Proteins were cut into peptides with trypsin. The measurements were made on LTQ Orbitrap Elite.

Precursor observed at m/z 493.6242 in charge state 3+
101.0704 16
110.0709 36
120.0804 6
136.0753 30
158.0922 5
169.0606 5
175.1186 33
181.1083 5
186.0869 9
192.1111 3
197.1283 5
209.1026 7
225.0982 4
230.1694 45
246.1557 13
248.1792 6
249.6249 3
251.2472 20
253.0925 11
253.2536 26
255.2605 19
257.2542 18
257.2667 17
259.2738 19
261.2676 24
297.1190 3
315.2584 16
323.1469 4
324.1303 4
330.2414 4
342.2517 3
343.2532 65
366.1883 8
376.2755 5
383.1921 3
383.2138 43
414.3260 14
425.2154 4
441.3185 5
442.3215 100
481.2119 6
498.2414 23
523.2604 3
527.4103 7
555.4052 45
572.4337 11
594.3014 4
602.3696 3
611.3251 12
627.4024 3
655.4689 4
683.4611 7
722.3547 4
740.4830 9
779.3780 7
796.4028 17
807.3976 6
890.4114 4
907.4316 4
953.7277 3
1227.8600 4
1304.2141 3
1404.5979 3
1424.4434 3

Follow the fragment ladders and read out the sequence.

The neutral mass of the precursor (m/z 493.6242, 3+) is 1477.851 Da.

From a start of water plus a proton (19.018), the y ions read from the C-terminal end:
y1 175.1186: +156.1008 = R
y2 246.1557: +71.0371 = A
y3 383.2138: +137.0581 = H
y4 498.2414: +115.0276 = D
y5 611.3251: +113.0837 = L/I
y7 796.4028: +185.0777 = a gap that could be A + N, or G + Q
Last y ion to MH+: 682.46 = a stretch that the mass alone does not identify

b ladder, starting at 1.007 for a proton, read from the N-terminus:
b1 343.2532: +342.2459 = L/I with the terminal +229.16
b2 442.3215: +99.0683 = V
b3 555.4052: +113.0837 = L/I
b4 683.4611: +128.0559 = Q
b5 740.4830: +57.0219 = G

From b 740.4830, y 611.3251 and the neutral mass: 128.06 = Q

With a calculated mass of 1477.857 Da, [+229.1629]-LVLQGQIDHAR is the matched peptide. The masses do not tell L from I, so that choice is not read from the ladders.

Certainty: near certain
Peak labels: b2 (442.3215) | b1 (343.2532) | b3 (555.4052) | whole tag (230.1694) | y3 (383.2138) | imm. H (110.0709) | y1 (175.1186) | y4 (498.2414) | y7 (796.4028) | a1 (315.2584) | imm. Q (101.0704) | a2 (414.3260) | y2 (246.1557) | y5 (611.3251) | internal DH (253.0925) | b5 (740.4830) | internal QG (186.0869) | y3-17 (366.1883) | b4 (683.4611) | a3 (527.4103) | internal HA (209.1026) | y7-17 (779.3780) | y4-17 (481.2119) | y1-17 (158.0922) | internal HA-28 (181.1083) | y8-17 (907.4316) | internal DH-28 (225.0982) | y5-17 (594.3014) | internal DHA (324.1303) | a4 (655.4689) | y6-17 (722.3547) | y4(2+) (249.6249) | y3(2+) (192.1111)